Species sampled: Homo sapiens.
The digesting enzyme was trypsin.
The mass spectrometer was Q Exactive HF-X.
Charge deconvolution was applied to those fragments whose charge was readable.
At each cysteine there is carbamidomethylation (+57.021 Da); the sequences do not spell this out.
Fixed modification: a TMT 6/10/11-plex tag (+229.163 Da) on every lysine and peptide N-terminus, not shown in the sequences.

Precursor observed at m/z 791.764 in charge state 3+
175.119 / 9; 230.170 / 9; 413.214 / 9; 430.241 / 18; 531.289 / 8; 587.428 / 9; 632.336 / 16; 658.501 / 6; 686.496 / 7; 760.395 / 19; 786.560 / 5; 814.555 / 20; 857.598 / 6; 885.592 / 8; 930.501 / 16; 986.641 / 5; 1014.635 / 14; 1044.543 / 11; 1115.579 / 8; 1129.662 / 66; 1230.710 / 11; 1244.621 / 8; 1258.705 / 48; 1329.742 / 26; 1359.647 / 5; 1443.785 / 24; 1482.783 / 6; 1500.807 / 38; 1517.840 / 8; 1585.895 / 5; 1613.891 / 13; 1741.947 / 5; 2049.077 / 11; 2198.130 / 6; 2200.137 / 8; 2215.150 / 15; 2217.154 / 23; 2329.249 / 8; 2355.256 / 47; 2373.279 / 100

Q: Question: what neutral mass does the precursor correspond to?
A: Take the m/z, subtract 1.00728, multiply what remains by 3, and you get 2372.270 Da.

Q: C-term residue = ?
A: R = arginine.

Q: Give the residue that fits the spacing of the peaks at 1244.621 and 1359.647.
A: The spacing comes out at 115.026. That corresponds to aspartate (D), residue mass 115.027.

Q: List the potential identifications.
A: KVQAEDEANGLQTTPASR
Probability correct: 99%

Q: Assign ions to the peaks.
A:
  175.119 y(1)
  430.241 y(4)
  531.289 y(5)
  632.336 y(6)
  760.395 y(7)
  930.501 y(9)
  1044.543 y(10)
  1115.579 y(11)
  1244.621 y(12)
  1359.647 y(13)
  587.428 b(1)
  686.496 b(2)
  814.555 b(3)
  885.592 b(4)
  1014.635 b(5)
  1129.662 b(6)
  1258.705 b(7)
  1329.742 b(8)
  1443.785 b(9)
  1500.807 b(10)
  1613.891 b(11)
  1741.947 b(12)
  413.214 y(4)-NH3
  1482.783 b(10)-H2O
  658.501 a(2)
  786.560 a(3)
  857.598 a(4)
  986.641 a(5)
  1230.710 a(7)
  1585.895 a(11)
  2373.279 parent
  230.170 intact tag